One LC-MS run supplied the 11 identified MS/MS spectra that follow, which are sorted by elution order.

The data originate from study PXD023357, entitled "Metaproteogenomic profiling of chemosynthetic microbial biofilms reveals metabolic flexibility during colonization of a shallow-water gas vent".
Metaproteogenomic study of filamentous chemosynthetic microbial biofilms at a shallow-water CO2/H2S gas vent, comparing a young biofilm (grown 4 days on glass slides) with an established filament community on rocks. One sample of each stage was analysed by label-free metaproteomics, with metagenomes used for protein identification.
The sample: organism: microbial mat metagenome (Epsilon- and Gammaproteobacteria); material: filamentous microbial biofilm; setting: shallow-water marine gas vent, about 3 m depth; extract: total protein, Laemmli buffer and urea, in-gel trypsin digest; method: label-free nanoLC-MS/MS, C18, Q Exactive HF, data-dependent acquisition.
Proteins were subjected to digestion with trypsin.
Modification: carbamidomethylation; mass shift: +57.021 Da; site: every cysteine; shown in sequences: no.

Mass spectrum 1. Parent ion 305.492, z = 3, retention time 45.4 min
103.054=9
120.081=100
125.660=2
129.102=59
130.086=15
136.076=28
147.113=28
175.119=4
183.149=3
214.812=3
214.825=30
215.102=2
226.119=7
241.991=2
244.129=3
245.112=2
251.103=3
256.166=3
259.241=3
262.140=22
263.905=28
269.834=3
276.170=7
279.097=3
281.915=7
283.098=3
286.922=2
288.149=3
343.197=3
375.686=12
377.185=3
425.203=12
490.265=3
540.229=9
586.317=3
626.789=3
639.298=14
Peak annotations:
| m/z | ion |
|---|---|
| 120.081 | imm F |
| 129.102 | y(1)-H2O |
| 130.086 | y(1)-NH3 |
| 136.076 | imm Y |
| 147.113 | y(1) |
| 215.102 | internal-DV |
| 244.129 | y(2)-H2O |
| 245.112 | y(2)-NH3 |
| 251.103 | internal-YD-CO |
| 262.140 | y(2) |
| 276.170 | b(2) |
| 279.097 | internal-YD |
| 425.203 | y(3) |
| 490.265 | b(4) |
| 639.298 | y(5) |
Match: KFDVYDK
Conf.: 95%
Close rivals: none found
PTMs: none; Molecular formula: C43H63N9O13; Calculated monoisotopic mass: 913.4545 Da; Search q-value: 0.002; Observed mass: 913.454 Da; Residues the ladder does not order: K1-F2, D3-V4

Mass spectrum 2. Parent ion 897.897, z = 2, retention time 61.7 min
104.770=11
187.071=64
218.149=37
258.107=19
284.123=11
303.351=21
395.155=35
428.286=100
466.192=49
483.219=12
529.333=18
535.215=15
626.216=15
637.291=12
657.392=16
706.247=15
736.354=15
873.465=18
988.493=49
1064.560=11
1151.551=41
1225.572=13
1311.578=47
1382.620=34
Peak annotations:
| m/z | ion |
|---|---|
| 187.071 | internal-GE |
| 218.149 | y(2) |
| 258.107 | internal-GEA |
| 284.123 | b(3) |
| 395.155 | b(4)-H2O |
| 428.286 | y(4) |
| 466.192 | b(5)-H2O |
| 529.333 | y(5) |
| 626.216 | b(6)-H2O |
| 657.392 | y(7) |
| 873.465 | y(9) |
| 988.493 | y(10) |
| 1151.551 | y(11) |
| 1311.578 | y(12) |
| 1382.620 | y(13) |
Match: EPGEACYDSEGATPLAK
Conf.: 99%
Close rivals: none found
PTMs: only the fixed ones; Molecular formula: C75H115N19O30S; Calculated monoisotopic mass: 1793.7778 Da; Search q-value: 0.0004; Observed mass: 1793.779 Da; Residues the ladder does not order: E1-G3, S9-E10, G11-A12, P14-L15, A16-K17

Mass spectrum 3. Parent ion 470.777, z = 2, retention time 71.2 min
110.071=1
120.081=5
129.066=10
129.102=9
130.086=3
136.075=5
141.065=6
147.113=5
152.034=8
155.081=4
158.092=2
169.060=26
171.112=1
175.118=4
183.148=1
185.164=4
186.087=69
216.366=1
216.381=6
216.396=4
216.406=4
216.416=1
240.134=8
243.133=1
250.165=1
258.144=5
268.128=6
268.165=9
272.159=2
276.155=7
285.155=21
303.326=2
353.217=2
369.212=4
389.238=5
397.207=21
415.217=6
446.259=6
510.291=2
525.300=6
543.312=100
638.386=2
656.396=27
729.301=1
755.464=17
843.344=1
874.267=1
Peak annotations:
| m/z | ion |
|---|---|
| 129.102 | y(1)-H2O |
| 130.086 | y(1)-NH3 |
| 147.113 | y(1) |
| 155.081 | internal-PG |
| 158.092 | a(2) |
| 169.060 | b(2)-NH3 |
| 171.112 | internal-GL |
| 186.087 | b(2) |
| 243.133 | internal-LE |
| 258.144 | y(2)-H2O |
| 268.128 | b(3)-NH3 |
| 268.165 | internal-IPG |
| 272.159 | y(5) 2+ |
| 276.155 | y(2) |
| 285.155 | b(3) |
| 389.238 | y(3) |
| 397.207 | internal-PGLE |
| 446.259 | y(4) |
| 525.300 | y(5)-H2O |
| 543.312 | y(5) |
| 638.386 | y(6)-H2O |
| 656.396 | y(6) |
| 755.464 | y(7) |
Match: GQVIPGLEK
Conf.: 99%
Close rivals: none found
PTMs: none; Molecular formula: C42H73N11O13; Calculated monoisotopic mass: 939.5389 Da; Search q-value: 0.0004; Observed mass: 939.539 Da; Residues the ladder does not order: G1-Q2

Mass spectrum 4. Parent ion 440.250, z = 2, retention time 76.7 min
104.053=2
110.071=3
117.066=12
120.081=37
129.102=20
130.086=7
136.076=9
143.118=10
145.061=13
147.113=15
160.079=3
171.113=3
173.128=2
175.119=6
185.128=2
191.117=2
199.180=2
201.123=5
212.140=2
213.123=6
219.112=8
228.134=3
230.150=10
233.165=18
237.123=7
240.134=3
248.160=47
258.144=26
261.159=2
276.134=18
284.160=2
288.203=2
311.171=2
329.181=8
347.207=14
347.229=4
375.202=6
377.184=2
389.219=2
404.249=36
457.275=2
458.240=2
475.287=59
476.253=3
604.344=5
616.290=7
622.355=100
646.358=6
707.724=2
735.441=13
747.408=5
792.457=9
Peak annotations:
| m/z | ion |
|---|---|
| 117.066 | a(2) |
| 120.081 | imm F |
| 129.102 | y(1)-H2O |
| 130.086 | y(1)-NH3 |
| 143.118 | internal-GL-CO |
| 145.061 | b(2) |
| 147.113 | y(1) |
| 171.113 | internal-GL |
| 173.128 | internal-VT-CO |
| 191.117 | internal-FA-CO |
| 201.123 | internal-VT |
| 219.112 | internal-FA |
| 228.134 | internal-AGV |
| 230.150 | a(3) |
| 233.165 | internal-LF-CO |
| 240.134 | b(3)-H2O |
| 248.160 | y(2) |
| 258.144 | b(3) |
| 261.159 | internal-LF |
| 276.134 | internal-FAG |
| 329.181 | internal-AGVT |
| 347.229 | y(3) |
| 375.202 | internal-FAGV |
| 389.219 | internal-GLFA |
| 404.249 | y(4) |
| 457.275 | y(5)-H2O |
| 458.240 | b(5)-H2O |
| 475.287 | y(5) |
| 476.253 | b(5) |
| 604.344 | y(6)-H2O |
| 622.355 | y(6) |
| 735.441 | y(7) |
| 792.457 | y(8) |
Match: SGLFAGVTK
Conf.: 99%
Close rivals: none found
PTMs: none; Molecular formula: C40H66N10O12; Calculated monoisotopic mass: 878.4862 Da; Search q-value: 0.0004; Observed mass: 878.485 Da; Residues the ladder does not order: none

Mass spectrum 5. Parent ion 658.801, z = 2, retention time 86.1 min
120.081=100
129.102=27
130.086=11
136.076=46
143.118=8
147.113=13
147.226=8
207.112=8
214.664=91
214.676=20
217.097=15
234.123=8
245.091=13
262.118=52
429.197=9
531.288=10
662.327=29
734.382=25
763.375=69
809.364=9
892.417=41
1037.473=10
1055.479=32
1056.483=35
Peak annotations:
| m/z | ion |
|---|---|
| 120.081 | imm F |
| 136.076 | imm Y |
| 234.123 | a(2) |
| 245.091 | b(2)-NH3 |
| 262.118 | b(2) |
| 531.288 | y(4) |
| 662.327 | y(5) |
| 763.375 | y(6) |
| 892.417 | y(7) |
| 1037.473 | y(8)-H2O |
| 1055.479 | y(8) |
| 1056.483 | y(8) iso1 |
Match: FNYETMQRID
Conf.: 99%
Close rivals: none found
PTMs: none; Molecular formula: C57H85N15O19S; Calculated monoisotopic mass: 1315.5867 Da; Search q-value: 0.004; Observed mass: 1315.587 Da; Residues the ladder does not order: F1-N2, Q7-D10

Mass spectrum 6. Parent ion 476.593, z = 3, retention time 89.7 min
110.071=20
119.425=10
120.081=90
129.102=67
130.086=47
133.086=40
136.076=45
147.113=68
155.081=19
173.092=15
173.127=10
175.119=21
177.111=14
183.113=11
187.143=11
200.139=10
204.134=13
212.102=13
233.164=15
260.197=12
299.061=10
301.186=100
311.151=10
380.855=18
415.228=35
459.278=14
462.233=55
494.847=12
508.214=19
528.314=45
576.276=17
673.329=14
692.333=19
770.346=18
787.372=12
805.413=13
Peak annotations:
| m/z | ion |
|---|---|
| 120.081 | imm F |
| 129.102 | y(1)-H2O |
| 130.086 | y(1)-NH3 |
| 147.113 | y(1) |
| 155.081 | internal-PG |
| 183.113 | b(2)-NH3 |
| 200.139 | b(2) |
| 204.134 | y(2) |
| 212.102 | internal-PN |
| 301.186 | y(3) |
| 415.228 | y(4) |
| 462.233 | b(4) |
| 528.314 | y(5) |
| 673.329 | b(6) |
| 770.346 | b(7)-NH3 |
| 787.372 | b(7) |
Match: KAFDPNNILNPGK
Conf.: 99%
Close rivals: none found
PTMs: none; Molecular formula: C64H102N18O19; Calculated monoisotopic mass: 1426.7569 Da; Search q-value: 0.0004; Observed mass: 1426.757 Da; Residues the ladder does not order: K1-A2, F3-D4, P5-N6

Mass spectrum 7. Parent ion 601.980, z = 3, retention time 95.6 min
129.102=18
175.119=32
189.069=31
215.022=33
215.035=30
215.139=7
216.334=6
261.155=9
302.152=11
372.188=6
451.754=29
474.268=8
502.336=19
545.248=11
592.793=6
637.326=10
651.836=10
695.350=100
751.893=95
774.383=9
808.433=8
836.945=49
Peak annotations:
| m/z | ion |
|---|---|
| 175.119 | y(1) |
| 189.069 | b(2) |
| 215.139 | internal-TI |
| 302.152 | b(3) |
| 451.754 | y(7) 2+ |
| 502.336 | y(4) |
| 592.793 | y(10)-NH3 2+ |
| 651.836 | y(11) 2+ |
| 695.350 | y(12) 2+ |
| 751.893 | y(13) 2+ |
| 808.433 | y(14) 2+ |
| 836.945 | y(15) 2+ |
Match: MGIISTSPDREDTIIR
Conf.: 99%
Close rivals: none found
PTMs: none; Molecular formula: C75H130N22O27S; Calculated monoisotopic mass: 1802.9196 Da; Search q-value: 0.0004; Observed mass: 1802.918 Da; Residues the ladder does not order: T6-D9, R10-D12, T13-I15

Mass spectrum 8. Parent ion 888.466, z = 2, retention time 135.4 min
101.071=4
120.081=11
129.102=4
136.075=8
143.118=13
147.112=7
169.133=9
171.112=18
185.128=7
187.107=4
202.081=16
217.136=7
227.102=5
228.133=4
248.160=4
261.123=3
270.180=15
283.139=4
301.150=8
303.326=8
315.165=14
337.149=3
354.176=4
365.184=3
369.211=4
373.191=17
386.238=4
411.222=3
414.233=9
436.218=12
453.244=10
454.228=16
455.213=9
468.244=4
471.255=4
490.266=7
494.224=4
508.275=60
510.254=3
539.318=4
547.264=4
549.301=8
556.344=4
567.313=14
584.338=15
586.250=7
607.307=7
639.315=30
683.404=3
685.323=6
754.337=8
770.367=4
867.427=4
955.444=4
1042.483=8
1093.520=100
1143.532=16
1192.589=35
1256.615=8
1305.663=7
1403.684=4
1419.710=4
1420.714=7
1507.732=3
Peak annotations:
| m/z | ion |
|---|---|
| 129.102 | y(1)-H2O |
| 136.075 | imm Y |
| 143.118 | a(2) |
| 147.112 | y(1) |
| 171.112 | b(2) |
| 187.107 | internal-VS |
| 202.081 | internal-SN |
| 227.102 | internal-PE |
| 228.133 | internal-NI |
| 248.160 | y(2) |
| 261.123 | internal-PY |
| 270.180 | b(3) |
| 283.139 | internal-VSN-H2O |
| 301.150 | internal-VSN |
| 315.165 | internal-SNI |
| 411.222 | y(3) |
| 414.233 | internal-IVSN |
| 453.244 | b(5)-H2O |
| 454.228 | b(5)-NH3 |
| 455.213 | internal-PEID |
| 471.255 | b(5) |
| 490.266 | y(4)-H2O |
| 508.275 | y(4) |
| 547.264 | y(9) 2+ |
| 556.344 | a(6) |
| 567.313 | b(6)-NH3 |
| 584.338 | b(6) |
| 586.250 | internal-PEIDM |
| 639.315 | y(5) |
| 683.404 | b(7) |
| 754.337 | y(6) |
| 867.427 | y(7) |
| 1093.520 | y(9) |
| 1192.589 | y(10) |
| 1305.663 | y(11) |
| 1419.710 | y(12) |
| 1420.714 | y(12) iso1 |
Match: GIVSNIVPEIDMPYTK
Conf.: 99%
Close rivals: none found
PTMs: none; Molecular formula: C80H130N18O25S; Calculated monoisotopic mass: 1774.9175 Da; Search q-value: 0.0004; Observed mass: 1774.917 Da; Residues the ladder does not order: G1-I2, P8-E9
Looks chimeric with: LMQFLTSNAYIESMK (2+, m/z 888.44): y(3) 365.184, b(3) 373.191, y(4) 494.224, y(5) 607.307, y(9) 1042.483, y(10) 1143.532, y(11) 1256.615, y(12) 1403.684

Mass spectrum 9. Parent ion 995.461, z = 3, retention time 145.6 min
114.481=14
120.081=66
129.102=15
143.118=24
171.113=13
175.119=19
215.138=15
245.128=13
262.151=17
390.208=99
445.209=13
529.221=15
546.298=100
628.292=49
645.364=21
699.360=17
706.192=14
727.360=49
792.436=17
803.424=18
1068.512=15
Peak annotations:
| m/z | ion |
|---|---|
| 120.081 | imm F |
| 143.118 | a(2) |
| 171.113 | b(2) |
| 175.119 | y(1) |
| 245.128 | internal-PF |
| 262.151 | y(2) |
| 390.208 | y(4) |
| 546.298 | y(6) |
| 628.292 | b(7) |
| 645.364 | y(7) |
| 699.360 | a(8) |
| 727.360 | b(8) |
| 792.436 | y(8) |
| 1068.512 | y(10) |
Match: AVAGEAEVPFFSVSGSSFM[+15.9949]EM[+15.9949]FVGVGASR
Conf.: 90%
Close rivals: none found
PTMs: oxidation on M19 and oxidation on M21; Molecular formula: C132H198N32O43S2; Calculated monoisotopic mass: 2983.3732 Da; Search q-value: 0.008; Observed mass: 2983.361 Da; Residues the ladder does not order: A1-V2, A3-E7, P9-M19, E20-M21, G24-V25, G26-A27

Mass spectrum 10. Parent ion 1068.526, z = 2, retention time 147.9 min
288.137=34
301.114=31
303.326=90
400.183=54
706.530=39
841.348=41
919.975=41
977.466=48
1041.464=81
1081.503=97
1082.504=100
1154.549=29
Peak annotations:
| m/z | ion |
|---|---|
| 301.114 | b(3) |
| 400.183 | b(4) |
| 841.348 | y(7) |
| 977.466 | y(9)-CH4SO |
| 1041.464 | y(9) |
| 1154.549 | y(10) |
Match: ADNVIQNNLLSIFEGGEM[+15.9949]R
Conf.: 90%
Close rivals: none found
PTMs: oxidation on M18; Molecular formula: C90H146N26O32S; Calculated monoisotopic mass: 2135.0317 Da; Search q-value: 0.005; Observed mass: 2135.037 Da; Residues the ladder does not order: A1-N3, I5-L9, S11-I12, F13-R19

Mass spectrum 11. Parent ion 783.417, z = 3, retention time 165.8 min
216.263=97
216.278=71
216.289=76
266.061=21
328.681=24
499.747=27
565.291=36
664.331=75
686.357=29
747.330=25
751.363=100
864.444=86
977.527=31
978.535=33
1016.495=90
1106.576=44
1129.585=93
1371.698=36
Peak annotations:
| m/z | ion |
|---|---|
| 499.747 | b(9)-H2O 2+ |
| 565.291 | b(10) 2+ |
| 664.331 | y(6) |
| 686.357 | b(12) 2+ |
| 751.363 | y(7) |
| 864.444 | y(8) |
| 977.527 | y(9) |
| 978.535 | y(9) iso1 |
| 1016.495 | b(9) |
| 1106.576 | y(10) |
| 1129.585 | b(10) |
| 1371.698 | b(12) |
Match: ARQESITTELIEIISGMESLK
Conf.: 90%
Close rivals: none found
PTMs: none; Molecular formula: C100H174N26O36S; Calculated monoisotopic mass: 2347.2305 Da; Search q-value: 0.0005; Observed mass: 2347.229 Da; Residues the ladder does not order: A1-E9, G16-K21